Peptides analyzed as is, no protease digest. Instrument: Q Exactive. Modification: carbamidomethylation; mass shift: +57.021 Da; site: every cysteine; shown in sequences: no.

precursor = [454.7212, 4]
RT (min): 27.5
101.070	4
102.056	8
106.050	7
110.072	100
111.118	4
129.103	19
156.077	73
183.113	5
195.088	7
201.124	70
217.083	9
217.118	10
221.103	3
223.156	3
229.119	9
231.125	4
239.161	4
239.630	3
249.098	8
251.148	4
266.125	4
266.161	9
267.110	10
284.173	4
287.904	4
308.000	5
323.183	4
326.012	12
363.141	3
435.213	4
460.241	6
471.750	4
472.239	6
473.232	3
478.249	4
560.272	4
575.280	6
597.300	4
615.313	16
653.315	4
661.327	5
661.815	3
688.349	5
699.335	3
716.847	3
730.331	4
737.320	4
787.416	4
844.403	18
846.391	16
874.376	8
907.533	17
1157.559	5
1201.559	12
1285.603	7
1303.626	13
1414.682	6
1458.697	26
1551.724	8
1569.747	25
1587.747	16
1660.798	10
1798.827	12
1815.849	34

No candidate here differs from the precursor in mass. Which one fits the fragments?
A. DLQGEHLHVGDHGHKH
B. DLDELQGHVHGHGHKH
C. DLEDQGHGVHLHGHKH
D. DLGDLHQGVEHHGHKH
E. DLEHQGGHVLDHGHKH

Best fit: E
Matched b and y fragment ions: 10 for A, 9 for B, 10 for C, 9 for D and 16 for E.

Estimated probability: 99%
Ion assignments:
  101.070 imm Q
  102.056 imm E
  110.072 imm H
  156.077 y1
  195.088 internal GH
  201.124 a2
  229.119 b2
  239.630 y4++
  249.098 internal EH-H2O
  266.125 internal HQ
  266.161 y2-H2O
  267.110 internal EH
  284.173 y2
  323.183 internal GHK
  460.241 y4-H2O
  471.750 y8++
  478.249 y4
  560.272 y10-NH3++
  597.300 y11++
  615.313 y5
  661.327 y12++
  730.331 y6
  737.320 b7
  846.391 a8
  874.376 b8
  1201.559 b11
  1303.626 y12-H2O
  1458.697 y13
  1569.747 y14-H2O
  1587.747 y14
  1660.798 b15